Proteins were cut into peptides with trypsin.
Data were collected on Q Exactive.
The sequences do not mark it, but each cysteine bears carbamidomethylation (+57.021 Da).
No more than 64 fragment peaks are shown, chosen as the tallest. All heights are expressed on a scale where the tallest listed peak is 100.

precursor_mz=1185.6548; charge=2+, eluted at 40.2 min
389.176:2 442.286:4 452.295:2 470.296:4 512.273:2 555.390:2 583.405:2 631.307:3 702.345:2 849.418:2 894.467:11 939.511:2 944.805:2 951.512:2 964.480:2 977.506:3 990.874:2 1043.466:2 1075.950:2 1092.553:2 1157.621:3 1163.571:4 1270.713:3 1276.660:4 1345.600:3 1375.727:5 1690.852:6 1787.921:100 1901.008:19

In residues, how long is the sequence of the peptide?
Peptide length = 23 residues.

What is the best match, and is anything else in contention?
GVSLLLPTDVVIADKFAPDANSK [0.99]

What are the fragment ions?
1787.92 -> y17; 1901.01 -> y18; 894.47 -> y17++; 1690.85 -> y16; 1375.73 -> y13; 470.30 -> b5; 1163.57 -> y11; 1276.66 -> y12; 977.51 -> y9; 631.31 -> y6; 702.35 -> y7; 452.30 -> b5-H2O; 849.42 -> y8; 512.27 -> internal-PTDVV

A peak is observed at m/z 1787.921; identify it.
It is y17 at m/z 1787.921: the last 17 residues (PTDVVIADKFAPDANSK), charge 1+.

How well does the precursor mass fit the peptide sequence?
Referenced to the computed m/z of 1185.6494, the error is +4.6 ppm.